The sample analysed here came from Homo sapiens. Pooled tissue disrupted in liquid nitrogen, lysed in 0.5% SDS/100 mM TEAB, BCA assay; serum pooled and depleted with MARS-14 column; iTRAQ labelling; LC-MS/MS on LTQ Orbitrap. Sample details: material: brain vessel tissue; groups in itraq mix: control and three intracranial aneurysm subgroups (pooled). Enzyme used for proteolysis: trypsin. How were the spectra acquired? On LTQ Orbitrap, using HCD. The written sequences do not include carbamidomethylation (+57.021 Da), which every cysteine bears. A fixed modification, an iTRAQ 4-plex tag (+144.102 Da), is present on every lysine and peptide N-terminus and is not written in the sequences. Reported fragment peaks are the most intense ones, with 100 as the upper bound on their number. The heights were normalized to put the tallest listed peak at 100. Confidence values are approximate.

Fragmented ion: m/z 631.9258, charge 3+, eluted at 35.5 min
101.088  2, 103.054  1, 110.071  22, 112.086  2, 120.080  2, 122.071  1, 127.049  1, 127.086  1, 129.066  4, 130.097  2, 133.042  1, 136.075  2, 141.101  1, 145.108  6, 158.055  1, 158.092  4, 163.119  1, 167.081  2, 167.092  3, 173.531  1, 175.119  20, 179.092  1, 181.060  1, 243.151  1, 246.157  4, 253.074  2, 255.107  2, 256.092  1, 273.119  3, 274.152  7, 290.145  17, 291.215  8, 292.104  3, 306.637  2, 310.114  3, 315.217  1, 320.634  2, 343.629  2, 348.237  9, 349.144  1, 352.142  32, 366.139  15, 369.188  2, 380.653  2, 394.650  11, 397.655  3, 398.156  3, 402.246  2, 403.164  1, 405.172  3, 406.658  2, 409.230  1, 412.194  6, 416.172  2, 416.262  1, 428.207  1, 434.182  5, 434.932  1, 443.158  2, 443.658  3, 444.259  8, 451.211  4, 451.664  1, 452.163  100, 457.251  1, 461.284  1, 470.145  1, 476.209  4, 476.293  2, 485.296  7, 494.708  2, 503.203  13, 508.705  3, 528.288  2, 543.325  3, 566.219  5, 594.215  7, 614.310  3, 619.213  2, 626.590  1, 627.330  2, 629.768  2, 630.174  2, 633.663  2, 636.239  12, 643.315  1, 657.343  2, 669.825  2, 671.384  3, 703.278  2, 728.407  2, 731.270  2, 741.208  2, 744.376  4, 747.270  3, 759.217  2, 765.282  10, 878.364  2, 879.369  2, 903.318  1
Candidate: ECCHGDLLECADDR
Match probability: 0.99
Also possible: nothing close
Modified residues: only the fixed ones
Elemental formula: C70[13C]3H116N23[15N]O29S3
Theoretical neutral mass: 1892.7573 Da
Precursor error: -0.9 ppm
Explained intensity: 60%
Cleavages seen: 13 of 13
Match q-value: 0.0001
Stretches of unproven order: none
Marked peaks: 110.071 immonium H | 112.086 immonium R-NH3 | 133.042 immonium C(cam) | 145.108 cleaved tag | 158.092 y1-NH3 | 175.119 y1 | 246.157 a1 | 273.119 y2-NH3 | 274.152 b1 | 290.145 y2 | 310.114 y5-NH3²⁺ | 366.139 b4²⁺ | 394.650 b5²⁺ | 403.164 internal-LEC | 405.172 y3 | 416.172 b2-H2O | 434.182 b2 | 443.158 b6-H2O²⁺ | 452.163 b6²⁺ | 470.145 internal-CHGD | 476.209 y4 | 508.705 b7²⁺ | 566.219 a3 | 594.215 b3 | 619.213 y5-NH3 | 629.768 b9²⁺ | 636.239 y5 | 703.278 a4 | 731.270 b4 | 747.270 y6-H2O | 765.282 y6 | 878.364 y7 | 879.369 y7 isotope | 903.318 b6